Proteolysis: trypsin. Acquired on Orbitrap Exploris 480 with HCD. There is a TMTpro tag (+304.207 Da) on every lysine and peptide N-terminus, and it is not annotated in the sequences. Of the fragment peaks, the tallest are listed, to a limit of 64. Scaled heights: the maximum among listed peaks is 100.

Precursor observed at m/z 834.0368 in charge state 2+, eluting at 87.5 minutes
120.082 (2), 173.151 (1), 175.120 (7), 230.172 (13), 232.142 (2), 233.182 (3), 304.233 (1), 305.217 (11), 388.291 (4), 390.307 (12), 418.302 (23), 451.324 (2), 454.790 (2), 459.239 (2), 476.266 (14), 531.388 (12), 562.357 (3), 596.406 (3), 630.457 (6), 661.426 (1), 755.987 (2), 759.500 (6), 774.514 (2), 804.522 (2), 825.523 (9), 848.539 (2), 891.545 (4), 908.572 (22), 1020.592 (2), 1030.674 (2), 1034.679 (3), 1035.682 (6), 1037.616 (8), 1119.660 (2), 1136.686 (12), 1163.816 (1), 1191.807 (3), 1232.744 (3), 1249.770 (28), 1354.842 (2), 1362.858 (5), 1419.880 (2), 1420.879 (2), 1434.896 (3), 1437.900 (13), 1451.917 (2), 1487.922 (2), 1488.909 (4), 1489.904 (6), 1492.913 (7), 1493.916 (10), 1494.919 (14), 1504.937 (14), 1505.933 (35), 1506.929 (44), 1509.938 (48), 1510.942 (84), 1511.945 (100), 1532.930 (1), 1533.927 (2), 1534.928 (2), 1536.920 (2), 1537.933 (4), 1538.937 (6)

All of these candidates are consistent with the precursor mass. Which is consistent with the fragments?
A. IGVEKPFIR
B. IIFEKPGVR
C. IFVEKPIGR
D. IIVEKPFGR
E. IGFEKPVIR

Pick D, IIVEKPFGR. In terms of matched b and y ions, the counts are 4 for A, 6 for B, 5 for C, 14 for D and 4 for E.

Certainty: 0.99
Peak identities: imm(F) (120.082), y1 (175.120), y2 (232.142), cleaved tag (305.217), a1 (390.307), b1 (418.302), y5 2+ (454.790), y4-NH3 (459.239), y4 (476.266), b2 (531.388), b5 2+ (596.406), b3 (630.457), internal VEK (661.426), b4 (759.500), internal IVEK (774.514), p-NH3 2+ (825.523), y5-NH3 (891.545), y5 (908.572), y6-NH3 (1020.592), y6 (1037.616), y7-NH3 (1119.660), y7 (1136.686), a5 (1163.816), b5 (1191.807), y8-NH3 (1232.744), y8 (1249.770)